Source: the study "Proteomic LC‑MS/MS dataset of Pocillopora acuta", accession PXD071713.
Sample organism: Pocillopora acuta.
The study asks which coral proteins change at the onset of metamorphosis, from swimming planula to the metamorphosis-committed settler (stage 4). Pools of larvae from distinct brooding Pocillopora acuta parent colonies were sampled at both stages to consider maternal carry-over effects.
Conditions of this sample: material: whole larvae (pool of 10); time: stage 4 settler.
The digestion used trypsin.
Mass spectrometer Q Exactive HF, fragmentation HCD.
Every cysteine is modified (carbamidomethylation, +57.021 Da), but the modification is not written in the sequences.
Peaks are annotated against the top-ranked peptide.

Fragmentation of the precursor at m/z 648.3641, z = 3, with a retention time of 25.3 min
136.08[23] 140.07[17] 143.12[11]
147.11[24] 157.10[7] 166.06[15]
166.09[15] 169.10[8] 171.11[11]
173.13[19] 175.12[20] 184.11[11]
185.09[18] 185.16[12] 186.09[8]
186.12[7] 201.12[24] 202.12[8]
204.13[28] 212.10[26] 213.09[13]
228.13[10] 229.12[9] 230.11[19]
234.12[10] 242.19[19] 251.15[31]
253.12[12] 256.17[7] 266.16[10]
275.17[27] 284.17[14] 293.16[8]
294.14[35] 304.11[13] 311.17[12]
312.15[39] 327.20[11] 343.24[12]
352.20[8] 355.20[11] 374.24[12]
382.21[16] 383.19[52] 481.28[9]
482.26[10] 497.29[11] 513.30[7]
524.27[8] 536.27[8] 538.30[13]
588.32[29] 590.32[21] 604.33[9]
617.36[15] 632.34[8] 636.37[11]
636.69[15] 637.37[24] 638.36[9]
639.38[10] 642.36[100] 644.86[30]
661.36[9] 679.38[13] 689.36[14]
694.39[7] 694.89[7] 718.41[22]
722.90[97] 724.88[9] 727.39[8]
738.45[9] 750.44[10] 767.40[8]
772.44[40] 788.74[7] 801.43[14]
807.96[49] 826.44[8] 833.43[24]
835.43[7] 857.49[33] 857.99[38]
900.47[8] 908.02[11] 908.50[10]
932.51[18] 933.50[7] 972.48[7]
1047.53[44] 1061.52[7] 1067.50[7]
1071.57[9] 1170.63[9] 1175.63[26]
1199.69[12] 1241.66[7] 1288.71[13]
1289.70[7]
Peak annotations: y1 +K at 147.11 | y2 +G at 204.13 | y3 +A at 275.17 | y4 +V at 374.24 | y6 +SE at 590.32 | y7 +K at 718.41 | y8 +D at 833.43 | y9 +V at 932.51 | y10 +D at 1047.53 | y10^2+ at 524.27 | y11 +K at 1175.63 | y11^2+ at 588.32 | y12 +I at 1288.71 | y12^2+ at 644.86 | y14^2+ +GV at 722.90 | y15^2+ +V at 772.44 | y16^2+ +A at 807.96 | y17^2+ +V at 857.49 | y18^2+ +T at 908.02 | b2 +QT at 230.11 | y2-H2O at 186.12 | b2-H2O at 212.10 | b2-NH3 at 213.09 | b3-H2O at 311.17 | b3-NH3 at 312.15 | b4-H2O at 382.21 | b4-NH3 at 383.19 | b5-H2O at 481.28 | b5-NH3 at 482.26 | b6-H2O at 538.30 | b7-H2O at 637.37 | b10-H2O^2+ at 497.29 | b16-NH3^2+ at 826.44 | a2 at 202.12 | prec-H2O^3+ at 642.36 | VA-CO internal at 143.12 | VG internal at 157.10 | VA internal at 171.11 | TV-CO internal at 173.13 | TV internal at 201.12 | AVG internal at 228.13 | EV internal at 229.12 | IK internal at 242.19 | VGV internal at 256.17 | VAVG internal at 327.20 | y17^2+ M+1 at 857.99
First choice: QTVAVGVIKDVDKSEVAGK (99%)
Calculated mass: 1942.0735 Da; Precursor error: -1.6 ppm; Intensity explained: 64%; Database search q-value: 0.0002; Observed mass: 1942.070 Da